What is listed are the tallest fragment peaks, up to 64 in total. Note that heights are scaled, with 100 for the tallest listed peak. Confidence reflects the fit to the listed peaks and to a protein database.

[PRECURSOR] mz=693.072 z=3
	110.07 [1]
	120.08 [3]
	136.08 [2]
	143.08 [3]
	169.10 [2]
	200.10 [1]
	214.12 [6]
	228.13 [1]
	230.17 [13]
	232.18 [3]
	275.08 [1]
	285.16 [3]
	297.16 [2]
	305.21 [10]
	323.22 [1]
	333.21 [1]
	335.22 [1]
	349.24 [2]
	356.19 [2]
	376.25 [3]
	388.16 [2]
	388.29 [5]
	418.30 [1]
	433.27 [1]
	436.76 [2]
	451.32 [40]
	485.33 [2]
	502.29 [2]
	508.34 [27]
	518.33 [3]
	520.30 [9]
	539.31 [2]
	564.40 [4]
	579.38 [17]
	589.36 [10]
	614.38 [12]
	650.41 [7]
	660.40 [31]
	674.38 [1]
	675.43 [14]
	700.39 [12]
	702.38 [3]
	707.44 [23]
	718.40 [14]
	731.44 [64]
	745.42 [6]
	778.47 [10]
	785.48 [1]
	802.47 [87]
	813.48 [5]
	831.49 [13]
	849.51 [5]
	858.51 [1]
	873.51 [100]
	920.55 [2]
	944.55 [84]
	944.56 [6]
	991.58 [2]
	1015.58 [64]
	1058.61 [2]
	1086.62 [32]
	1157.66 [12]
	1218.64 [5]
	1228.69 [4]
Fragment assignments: [(451.32, "y1"), (508.34, "y2"), (579.38, "y3"), (650.41, "y4"), (707.44, "y5"), (778.47, "y6"), (849.51, "y7"), (920.55, "y8"), (991.58, "y9"), (376.25, "b1"), (518.33, "b3"), (589.36, "b4"), (660.40, "b5"), (731.44, "b6"), (802.47, "b7"), (873.51, "b8"), (944.55, "b9"), (1015.58, "b10"), (1086.62, "b11"), (1157.66, "b12"), (1228.69, "b13"), (143.08, "int AA"), (200.10, "int AAG"), (214.12, "int AAA"), (285.16, "int AAAA"), (305.21, "intact tag")]
Assignment: (+304.21)-AAAAAAAAAAAAAAAGAAGK(+304.21) 0.99
Modified residues: a TMTpro tag on the N-terminus and a TMTpro tag on K20 | Calculated monoisotopic mass: 2076.1937 Da | Matched intensity: 80% | Backbone bonds with an ion: 18 of 19 | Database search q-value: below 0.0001 | Protein: Solute carrier family 12 member 2 (Slc12a2, P55012) | Species: Mus musculus | Observed mass: 2076.194 Da | Residues the ladder does not order: none
Likely interfering peptide: (+304.21)-AGSPTLLNC(+57.02)LMYK(+304.21), 3+, precursor 692.72. Ions: b2 433.27, b3 520.30, y2 614.38, b5 718.40, y3 745.42, b6 831.49, y4 858.51, b8 1058.61, b9 1218.64

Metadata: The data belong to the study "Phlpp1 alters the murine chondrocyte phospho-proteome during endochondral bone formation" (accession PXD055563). The material is from Mus musculus. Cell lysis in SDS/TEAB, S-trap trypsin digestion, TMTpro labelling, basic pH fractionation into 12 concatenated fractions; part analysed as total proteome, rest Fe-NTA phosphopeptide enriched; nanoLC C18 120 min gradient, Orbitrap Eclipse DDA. Recorded for this sample: material: chondrocytes; extract: total protein (unenriched); fraction: 09. The protease used was trypsin.